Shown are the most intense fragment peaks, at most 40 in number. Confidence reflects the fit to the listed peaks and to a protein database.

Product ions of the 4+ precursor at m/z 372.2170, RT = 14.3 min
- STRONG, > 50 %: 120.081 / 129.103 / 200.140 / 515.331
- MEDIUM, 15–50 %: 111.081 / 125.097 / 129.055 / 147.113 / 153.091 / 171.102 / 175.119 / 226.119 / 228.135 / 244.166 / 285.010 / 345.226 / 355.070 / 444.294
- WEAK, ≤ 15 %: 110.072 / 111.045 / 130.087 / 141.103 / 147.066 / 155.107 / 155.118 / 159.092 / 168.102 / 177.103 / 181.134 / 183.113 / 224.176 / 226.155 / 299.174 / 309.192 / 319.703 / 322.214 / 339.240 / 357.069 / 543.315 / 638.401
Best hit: KLPAGFSNKGEIPK
Confidence in the match: fairly high
Molecular formula: C68H112N18O19; Monoisotopic mass: 1484.8351 Da; Matched intensity: 35%; Species: Nitrospira moscoviensis; Order not shown by the fragments: K1-P3, A4-K9, G10-I12
Assignments: imm. F at 120.08, y1-18 at 129.10, y2 at 244.17, y1 at 147.11, internal PAG at 226.12, y1-17 at 130.09, y2-18 at 226.16, b3 at 339.24, y5 at 543.32, b3-17 at 322.21, b2-18 at 224.18, b6-17^2 at 299.17

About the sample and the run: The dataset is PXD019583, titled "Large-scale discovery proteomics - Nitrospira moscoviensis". The specimen is from Nitrospira moscoviensis. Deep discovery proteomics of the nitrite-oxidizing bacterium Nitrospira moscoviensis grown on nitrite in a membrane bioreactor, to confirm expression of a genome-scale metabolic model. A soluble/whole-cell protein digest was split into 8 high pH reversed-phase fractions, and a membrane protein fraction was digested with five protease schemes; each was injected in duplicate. Recorded for this sample: strain: M-1; genome: NZ_CP011801.1; material: cells; medium: NOB mineral salts medium with nitrite; setting: membrane bioreactor, steady state; extract: membrane protein fraction (DDM solubilised). The proteins had been digested by trypsin. Source instrument: Q Exactive.